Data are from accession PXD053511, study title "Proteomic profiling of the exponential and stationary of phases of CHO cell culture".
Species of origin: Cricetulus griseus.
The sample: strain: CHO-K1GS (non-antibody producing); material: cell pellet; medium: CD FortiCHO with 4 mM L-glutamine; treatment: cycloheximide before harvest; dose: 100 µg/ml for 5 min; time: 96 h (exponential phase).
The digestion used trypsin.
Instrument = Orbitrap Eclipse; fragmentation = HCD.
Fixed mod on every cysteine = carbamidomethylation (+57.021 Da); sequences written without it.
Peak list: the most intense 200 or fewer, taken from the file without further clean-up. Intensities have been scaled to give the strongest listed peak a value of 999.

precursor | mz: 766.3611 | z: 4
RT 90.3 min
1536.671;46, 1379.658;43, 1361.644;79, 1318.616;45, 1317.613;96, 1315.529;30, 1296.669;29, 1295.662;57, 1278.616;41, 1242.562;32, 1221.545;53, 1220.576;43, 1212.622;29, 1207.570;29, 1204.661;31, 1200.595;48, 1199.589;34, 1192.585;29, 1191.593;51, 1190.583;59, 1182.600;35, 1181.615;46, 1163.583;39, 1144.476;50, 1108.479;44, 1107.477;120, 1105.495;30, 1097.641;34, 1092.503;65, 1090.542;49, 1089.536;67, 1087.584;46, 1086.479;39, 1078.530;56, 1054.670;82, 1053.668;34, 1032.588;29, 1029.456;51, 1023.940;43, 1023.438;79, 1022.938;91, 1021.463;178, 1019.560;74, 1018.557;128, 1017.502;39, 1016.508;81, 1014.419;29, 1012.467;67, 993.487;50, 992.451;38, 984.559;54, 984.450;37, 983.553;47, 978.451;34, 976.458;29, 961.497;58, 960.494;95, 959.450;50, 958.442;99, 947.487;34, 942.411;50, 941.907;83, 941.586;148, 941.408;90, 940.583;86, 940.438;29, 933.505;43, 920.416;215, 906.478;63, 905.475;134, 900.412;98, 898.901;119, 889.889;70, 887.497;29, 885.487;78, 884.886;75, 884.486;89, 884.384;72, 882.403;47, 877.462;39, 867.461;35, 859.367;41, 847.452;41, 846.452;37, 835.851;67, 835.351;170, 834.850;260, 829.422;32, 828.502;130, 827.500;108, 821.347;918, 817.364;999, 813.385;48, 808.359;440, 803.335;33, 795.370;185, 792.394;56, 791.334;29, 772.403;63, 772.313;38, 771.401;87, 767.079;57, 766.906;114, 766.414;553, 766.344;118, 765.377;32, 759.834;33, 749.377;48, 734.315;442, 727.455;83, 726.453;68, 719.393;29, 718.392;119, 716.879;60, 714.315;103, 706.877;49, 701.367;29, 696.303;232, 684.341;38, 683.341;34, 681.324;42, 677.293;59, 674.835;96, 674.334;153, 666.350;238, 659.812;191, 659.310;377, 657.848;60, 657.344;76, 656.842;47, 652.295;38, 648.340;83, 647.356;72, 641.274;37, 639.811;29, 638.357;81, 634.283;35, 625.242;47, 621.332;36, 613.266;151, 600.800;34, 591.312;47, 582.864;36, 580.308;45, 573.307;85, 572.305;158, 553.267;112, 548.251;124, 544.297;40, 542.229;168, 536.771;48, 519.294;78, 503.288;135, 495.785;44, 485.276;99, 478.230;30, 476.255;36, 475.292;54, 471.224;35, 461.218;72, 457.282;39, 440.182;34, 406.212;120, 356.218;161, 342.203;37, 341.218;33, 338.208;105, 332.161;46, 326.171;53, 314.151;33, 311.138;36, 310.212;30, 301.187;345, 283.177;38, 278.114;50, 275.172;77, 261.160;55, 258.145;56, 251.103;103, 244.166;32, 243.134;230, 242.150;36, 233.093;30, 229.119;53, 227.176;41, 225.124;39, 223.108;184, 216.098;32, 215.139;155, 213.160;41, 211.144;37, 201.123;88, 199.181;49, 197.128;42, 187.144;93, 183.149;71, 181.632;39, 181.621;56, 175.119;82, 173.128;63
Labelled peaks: 625.24 (y5); 772.31 (y6); 1029.46 (y9); 1144.48 (y10); 641.27 (y11^2); 791.33 (y13^2); 834.85 (y14^2); 884.38 (y15^2); 941.41 (y16^2); 1022.94 (y17^2); 229.12 (b2); 580.31 (b5); 792.39 (b7); 905.48 (b8); 1018.56 (b9); 1181.62 (b10); 591.31 (b10^2); 1295.66 (b11); 648.34 (b11^2); 1089.54 (b19^2); 813.39 (b21^3); 1014.42 (y17-NH3^2); 201.12 (a2); 835.35 (y14^2 13C); 835.85 (y14^2 13C2); 884.89 (y15^2 13C); 906.48 (b8 13C); 941.91 (y16^2 13C); 942.41 (y16^2 13C2); 1019.56 (b9 13C); 1023.44 (y17^2 13C); 1023.94 (y17^2 13C2); 1296.67 (b11 13C)
Leading candidate: LDTLHPDLIYNVSWNHN[+0.9840]GSLFCSACK
Estimated confidence: 85%
Mods: deamidation on N17 | Chemical formula: C135H200N36O42S2 | Theoretical neutral mass: 3061.4062 Da | Error: +3.0 ppm | Matched intensity: 14% | Neutral mass: 3061.415 Da | Order not fixed by the main ion series: L1-D2, T3-H5, P6-D7, W14-N15, G18-S19, C22-K26